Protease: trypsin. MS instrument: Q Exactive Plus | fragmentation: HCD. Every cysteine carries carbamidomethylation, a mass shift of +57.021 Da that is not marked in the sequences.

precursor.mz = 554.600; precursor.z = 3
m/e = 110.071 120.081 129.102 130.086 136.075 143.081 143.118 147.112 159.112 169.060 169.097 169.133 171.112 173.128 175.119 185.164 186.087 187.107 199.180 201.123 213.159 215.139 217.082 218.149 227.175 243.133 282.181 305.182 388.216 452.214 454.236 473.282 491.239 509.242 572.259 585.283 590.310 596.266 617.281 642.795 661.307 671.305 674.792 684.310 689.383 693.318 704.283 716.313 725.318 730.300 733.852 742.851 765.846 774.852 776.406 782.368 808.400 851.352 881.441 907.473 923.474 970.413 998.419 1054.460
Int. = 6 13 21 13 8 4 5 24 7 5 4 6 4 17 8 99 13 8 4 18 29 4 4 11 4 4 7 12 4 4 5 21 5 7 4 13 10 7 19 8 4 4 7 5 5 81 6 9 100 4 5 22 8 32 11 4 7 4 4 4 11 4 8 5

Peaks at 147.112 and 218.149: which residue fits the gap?
The step is 71.037; alanine (A) has residue mass 71.037 and matches it.

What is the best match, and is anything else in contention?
{"IVTDTDRDFFM[Oxidation]SAK": "99%"}

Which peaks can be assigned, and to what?
120.081 imm F; 129.102 y1-H2O; 130.086 y1-NH3; 147.112 y1; 185.164 a2; 201.123 y2-NH3; 213.159 b2; 217.082 int(TD); 218.149 y2; 305.182 y3; 388.216 y4-CH4SO; 452.214 y4; 509.242 y8++; 585.283 y10-CH4SO++; 617.281 y10++; 642.795 y11-CH4SO++; 674.792 y11++; 693.318 y12-CH4SO++; 716.313 y12-H2O++; 725.318 y12++; 742.851 y13-CH4SO++; 765.846 y13-H2O++; 774.852 y13++

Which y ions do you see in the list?
y1, y2, y3, y4, y8, y10, y11, y12 and y13.

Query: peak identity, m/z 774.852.
It is y13++ at m/z 774.852: the last 13 residues (VTDTDRDFFMSAK), charge 2+.